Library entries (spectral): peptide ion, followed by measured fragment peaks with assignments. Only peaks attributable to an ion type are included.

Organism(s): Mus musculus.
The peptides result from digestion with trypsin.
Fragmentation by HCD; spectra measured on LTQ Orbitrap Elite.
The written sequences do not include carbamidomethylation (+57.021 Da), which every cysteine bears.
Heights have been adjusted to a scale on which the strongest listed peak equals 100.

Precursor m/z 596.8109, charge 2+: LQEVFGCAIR
(120.081, 49) F immonium
(158.092, 8) y1-NH3
(175.119, 37) y1
(225.124, 20) b2-NH3
(240.098, 7) int QE-H2O
(242.150, 50) b2
(258.108, 9) int QE
(371.193, 26) b3
(519.272, 12) y4
(576.293, 34) y5
(723.361, 72) y6
(822.432, 54) y7
(933.468, 11) y8-H2O
(951.472, 100) y8
(1062.503, 17) y9-NH3
Reliability: 0.99

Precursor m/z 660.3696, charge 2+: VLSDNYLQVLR
(136.076, 57) Y immonium
(175.119, 48) y1
(185.165, 86) a2
(213.160, 48) b2
(288.204, 20) y2
(515.330, 24) y4
(628.414, 35) y5
(791.474, 18) y6
(905.512, 30) y7
(1020.543, 20) y8
(1107.581, 100) y9
Reliability: 0.99

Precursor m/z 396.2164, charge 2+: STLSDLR
(112.087, 2) R-NH3 immonium
(158.092, 4) y1-NH3
(161.091, 19) a2
(171.076, 8) b2-H2O
(175.118, 25) y1
(189.086, 9) b2
(201.123, 5) int LS
(229.119, 3) int DL
(271.176, 10) y2-NH3
(284.160, 3) b3-H2O
(288.203, 100) y2
(298.139, 3) int LSD-H2O
(316.152, 4) int LSD
(386.200, 2) y3-NH3
(403.229, 2) y3
(473.237, 3) y4-NH3
(490.262, 19) y4
(603.346, 22) y5
Reliability: 0.95

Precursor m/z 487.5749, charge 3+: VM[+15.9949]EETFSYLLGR
(120.081, 83) F immonium
(136.075, 100) Y immonium
(158.093, 15) y1-NH3
(175.119, 34) y1
(215.114, 14) y2-NH3
(223.107, 23) int SY-CO
(232.140, 36) y2
(247.111, 27) b2
(249.160, 11) int YL-CO
(251.102, 7) int SY
(277.085, 13) int M[+15.9949]E
(277.153, 7) int YL
(342.129, 10) int EET-H2O
(345.225, 79) y3
(360.140, 9) int EET
(376.153, 18) b3
(406.127, 13) int M[+15.9949]EE
(458.309, 77) y4
(505.191, 7) b4
(588.235, 13) b5-H2O
(606.241, 8) b5
(621.372, 34) y5
(708.405, 41) y6
Reliability: 0.99